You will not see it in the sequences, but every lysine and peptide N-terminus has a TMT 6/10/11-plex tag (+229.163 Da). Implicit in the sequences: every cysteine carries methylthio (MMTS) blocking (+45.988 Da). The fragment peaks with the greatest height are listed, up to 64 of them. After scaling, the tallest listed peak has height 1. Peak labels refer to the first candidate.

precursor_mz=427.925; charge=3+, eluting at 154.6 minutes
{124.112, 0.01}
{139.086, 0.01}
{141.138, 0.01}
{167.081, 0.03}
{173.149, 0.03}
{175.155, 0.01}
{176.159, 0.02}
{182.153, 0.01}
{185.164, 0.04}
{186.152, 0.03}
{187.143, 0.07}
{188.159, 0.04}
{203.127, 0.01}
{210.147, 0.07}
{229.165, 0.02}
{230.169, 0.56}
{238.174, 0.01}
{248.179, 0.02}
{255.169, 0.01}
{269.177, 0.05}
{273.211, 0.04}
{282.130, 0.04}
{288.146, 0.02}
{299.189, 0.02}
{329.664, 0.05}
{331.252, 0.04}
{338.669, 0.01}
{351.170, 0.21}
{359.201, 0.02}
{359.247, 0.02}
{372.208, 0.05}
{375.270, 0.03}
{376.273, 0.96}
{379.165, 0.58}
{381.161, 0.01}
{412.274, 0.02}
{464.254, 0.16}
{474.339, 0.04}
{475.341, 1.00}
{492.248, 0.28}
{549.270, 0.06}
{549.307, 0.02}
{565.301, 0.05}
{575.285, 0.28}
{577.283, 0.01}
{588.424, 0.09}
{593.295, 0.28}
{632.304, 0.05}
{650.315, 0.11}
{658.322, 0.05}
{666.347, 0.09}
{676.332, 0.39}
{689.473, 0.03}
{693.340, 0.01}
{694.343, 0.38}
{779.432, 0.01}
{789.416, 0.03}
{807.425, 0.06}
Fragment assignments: 376.273 (y1 +K) | 475.341 (y2 +V) | 238.174 (y2^2) | 588.424 (y3 +I) | 689.473 (y4 +T) | 379.165 (b1 +C) | 492.248 (b2 +L) | 593.295 (b3 +T) | 694.343 (b4 +T) | 807.425 (b5 +I) | 359.247 (y1-NH3) | 575.285 (b3-H2O) | 676.332 (b4-H2O) | 789.416 (b5-H2O) | 351.170 (a1) | 464.254 (a2) | 565.301 (a3) | 666.347 (a4) | 779.432 (a5) | 230.169 (cleaved tag)
What it could be:
* CLTTIVK, 99%
Modifications: only the fixed ones
Molecular formula: C51[13C]8H106N10[15N]2O14S2
Intensity explained: 82%
Backbone bonds with an ion: 6 of 6
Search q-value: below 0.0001
Order not fixed by the main ion series: none

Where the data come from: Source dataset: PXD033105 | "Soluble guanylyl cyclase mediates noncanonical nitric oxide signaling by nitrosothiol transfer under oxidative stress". Species listed for the study: Mus musculus and Rattus norvegicus. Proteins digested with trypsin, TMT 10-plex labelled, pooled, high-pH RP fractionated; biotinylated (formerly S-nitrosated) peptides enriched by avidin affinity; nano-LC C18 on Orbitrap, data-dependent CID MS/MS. Digested with trypsin. Data acquired on Q Exactive HF.